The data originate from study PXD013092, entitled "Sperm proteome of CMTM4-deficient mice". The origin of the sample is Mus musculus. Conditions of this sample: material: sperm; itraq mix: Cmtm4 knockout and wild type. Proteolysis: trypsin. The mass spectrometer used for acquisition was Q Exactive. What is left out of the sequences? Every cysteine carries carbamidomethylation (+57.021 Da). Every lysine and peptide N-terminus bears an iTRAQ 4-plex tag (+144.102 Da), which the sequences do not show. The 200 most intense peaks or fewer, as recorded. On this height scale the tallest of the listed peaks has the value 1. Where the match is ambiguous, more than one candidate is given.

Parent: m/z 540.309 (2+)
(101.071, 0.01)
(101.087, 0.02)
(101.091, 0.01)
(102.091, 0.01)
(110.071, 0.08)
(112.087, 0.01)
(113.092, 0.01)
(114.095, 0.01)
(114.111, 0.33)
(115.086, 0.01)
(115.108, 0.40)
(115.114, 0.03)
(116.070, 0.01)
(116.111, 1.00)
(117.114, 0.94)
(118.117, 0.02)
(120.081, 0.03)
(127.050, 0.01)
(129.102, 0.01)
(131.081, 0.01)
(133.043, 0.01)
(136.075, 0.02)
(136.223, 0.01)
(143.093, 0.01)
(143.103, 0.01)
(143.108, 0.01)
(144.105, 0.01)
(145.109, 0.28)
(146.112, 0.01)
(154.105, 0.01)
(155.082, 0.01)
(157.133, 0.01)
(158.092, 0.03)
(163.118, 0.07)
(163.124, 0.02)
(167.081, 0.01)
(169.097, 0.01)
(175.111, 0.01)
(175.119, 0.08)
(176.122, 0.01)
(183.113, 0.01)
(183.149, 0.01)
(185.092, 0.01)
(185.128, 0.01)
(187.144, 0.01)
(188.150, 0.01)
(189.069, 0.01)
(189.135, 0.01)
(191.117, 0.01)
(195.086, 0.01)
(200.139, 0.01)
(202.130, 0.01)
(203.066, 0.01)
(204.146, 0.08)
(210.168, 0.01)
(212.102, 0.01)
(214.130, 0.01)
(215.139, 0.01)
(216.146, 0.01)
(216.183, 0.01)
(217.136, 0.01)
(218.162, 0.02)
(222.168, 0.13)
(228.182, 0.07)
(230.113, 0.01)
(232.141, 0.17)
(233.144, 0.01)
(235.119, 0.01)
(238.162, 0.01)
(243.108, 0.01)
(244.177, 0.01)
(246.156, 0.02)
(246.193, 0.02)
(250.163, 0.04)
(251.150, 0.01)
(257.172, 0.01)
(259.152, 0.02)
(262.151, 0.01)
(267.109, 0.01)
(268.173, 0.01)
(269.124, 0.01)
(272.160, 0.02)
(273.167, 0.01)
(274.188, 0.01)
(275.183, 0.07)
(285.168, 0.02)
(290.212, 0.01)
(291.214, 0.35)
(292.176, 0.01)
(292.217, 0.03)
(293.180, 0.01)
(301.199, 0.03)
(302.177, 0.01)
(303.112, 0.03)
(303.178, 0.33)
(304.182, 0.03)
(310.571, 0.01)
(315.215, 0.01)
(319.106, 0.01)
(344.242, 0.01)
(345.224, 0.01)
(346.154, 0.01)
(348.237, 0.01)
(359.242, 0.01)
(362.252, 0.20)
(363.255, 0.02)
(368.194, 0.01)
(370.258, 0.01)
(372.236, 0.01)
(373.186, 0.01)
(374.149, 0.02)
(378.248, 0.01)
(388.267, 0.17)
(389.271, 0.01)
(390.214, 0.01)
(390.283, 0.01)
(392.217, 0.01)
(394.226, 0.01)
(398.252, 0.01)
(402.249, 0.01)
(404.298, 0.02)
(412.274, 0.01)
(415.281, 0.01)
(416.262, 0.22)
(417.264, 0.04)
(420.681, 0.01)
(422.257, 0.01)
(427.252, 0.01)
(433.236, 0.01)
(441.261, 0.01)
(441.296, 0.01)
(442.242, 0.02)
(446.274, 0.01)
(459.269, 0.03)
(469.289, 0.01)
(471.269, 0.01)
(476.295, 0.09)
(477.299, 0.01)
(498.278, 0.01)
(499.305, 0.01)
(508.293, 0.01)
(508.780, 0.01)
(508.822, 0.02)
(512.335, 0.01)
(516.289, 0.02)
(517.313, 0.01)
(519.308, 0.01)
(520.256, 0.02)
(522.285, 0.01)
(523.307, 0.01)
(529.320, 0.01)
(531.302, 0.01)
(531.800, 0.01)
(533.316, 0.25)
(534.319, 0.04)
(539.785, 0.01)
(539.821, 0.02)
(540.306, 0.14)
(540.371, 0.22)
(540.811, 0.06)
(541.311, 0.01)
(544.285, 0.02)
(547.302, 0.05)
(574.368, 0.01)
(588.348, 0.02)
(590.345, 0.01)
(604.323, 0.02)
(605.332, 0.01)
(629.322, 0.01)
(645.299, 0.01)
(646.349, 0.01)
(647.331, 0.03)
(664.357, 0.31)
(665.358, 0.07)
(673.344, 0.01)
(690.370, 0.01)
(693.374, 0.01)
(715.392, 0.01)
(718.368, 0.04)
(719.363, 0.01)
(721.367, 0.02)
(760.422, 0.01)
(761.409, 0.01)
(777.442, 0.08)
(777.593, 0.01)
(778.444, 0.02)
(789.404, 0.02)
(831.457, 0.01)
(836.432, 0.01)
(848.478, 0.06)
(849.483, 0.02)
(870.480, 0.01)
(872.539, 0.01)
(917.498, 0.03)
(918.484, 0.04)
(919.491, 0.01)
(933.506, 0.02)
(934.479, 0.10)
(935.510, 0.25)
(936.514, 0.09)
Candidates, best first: {"SAIMGNAK": "99%"}
Share of listed intensity explained: 72%
Backbone bonds with an ion: 7 of 7
Stretches of unproven order: none
Peak labels: 114.11 -> tag reporter, 115.11 -> tag reporter, 115.11 -> tag reporter, 116.11 -> tag reporter, 117.11 -> tag reporter, 118.12 -> tag reporter 13C, 145.11 -> cleaved tag, 146.11 -> cleaved tag 13C, 157.13 -> int(AI-CO), 185.13 -> int(AI), 189.07 -> int(MG), 204.15 -> a1, 232.14 -> b1, 233.14 -> b1 13C, 243.11 -> int(GNA), 274.19 -> y1-NH3, 275.18 -> a2, 285.17 -> b2-H2O, 291.21 -> y1, 292.22 -> y1 13C, 303.11 -> int(MGN), 303.18 -> b2, 304.18 -> b2 13C, 344.24 -> y2-H2O, 345.22 -> y2-NH3, 362.25 -> y2, 363.26 -> y2 13C, 374.15 -> int(MGNA), 388.27 -> a3, 389.27 -> a3 13C, 398.25 -> b3-H2O, 416.26 -> b3, 417.26 -> b3 13C, 459.27 -> y3-NH3, 476.30 -> y3, 477.30 -> y3 13C, 516.29 -> y4-NH3, 519.31 -> a4, 531.30 -> parent-H2O^2+, 531.80 -> parent-H2O^2+ 13C, 533.32 -> y4, 534.32 -> y4 13C, 540.31 -> parent^2+, 540.81 -> parent^2+ 13C, 541.31 -> parent^2+ 13C2, 547.30 -> b4, 604.32 -> b5, 605.33 -> b5 13C, 647.33 -> y5-NH3, 664.36 -> y5, 665.36 -> y5 13C, 690.37 -> a6, 718.37 -> b6, 761.41 -> a7, 777.44 -> y6, 778.44 -> y6 13C, 789.40 -> b7, 831.46 -> y7-NH3, 848.48 -> y7, 849.48 -> y7 13C